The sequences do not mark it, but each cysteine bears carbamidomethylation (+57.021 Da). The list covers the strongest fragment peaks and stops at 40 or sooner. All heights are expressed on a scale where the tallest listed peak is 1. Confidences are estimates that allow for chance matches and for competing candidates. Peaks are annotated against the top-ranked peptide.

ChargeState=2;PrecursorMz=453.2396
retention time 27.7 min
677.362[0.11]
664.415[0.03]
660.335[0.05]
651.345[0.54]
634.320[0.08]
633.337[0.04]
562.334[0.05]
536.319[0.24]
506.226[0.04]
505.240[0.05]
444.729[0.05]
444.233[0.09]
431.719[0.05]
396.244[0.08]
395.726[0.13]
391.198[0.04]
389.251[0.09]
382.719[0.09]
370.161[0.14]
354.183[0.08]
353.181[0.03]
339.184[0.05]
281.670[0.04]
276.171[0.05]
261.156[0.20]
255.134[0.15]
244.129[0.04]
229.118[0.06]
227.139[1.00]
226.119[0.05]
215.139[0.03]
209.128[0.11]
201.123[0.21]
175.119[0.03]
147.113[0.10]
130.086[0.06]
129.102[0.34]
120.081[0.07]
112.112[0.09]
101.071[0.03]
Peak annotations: 147.113 = y1 +K, 261.156 = y2 +N, 389.251 = y3 +K, 536.319 = y4 +F, 651.345 = y5 +D, 382.719 = y6²⁺ +L, 255.134 = b2 +[Delta:H(2)C(2)]-DL, 370.161 = b3 +D, 129.102 = y1-H2O, 130.086 = y1-NH3, 244.129 = y2-NH3, 633.337 = y5-H2O, 634.320 = y5-NH3, 227.139 = a2, 444.233 = precursor-H2O²⁺, 444.729 = precursor-NH3²⁺, 201.123 = int LD-CO, 229.118 = int LD, 276.171 = int FK, 391.198 = int DFK, 505.240 = int DFKN, 120.081 = F immonium
Putative IDs:
* [Delta:H(2)C(2)]-DLDFKNK (confidence 0.70)
Precursor neutral mass: 904.465 Da

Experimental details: Experimental condition: run type: standard; material: synthetic tryptic peptide pool. Spectra from Orbitrap Fusion ETD, fragmentation method HCD. Material: synthetic peptides.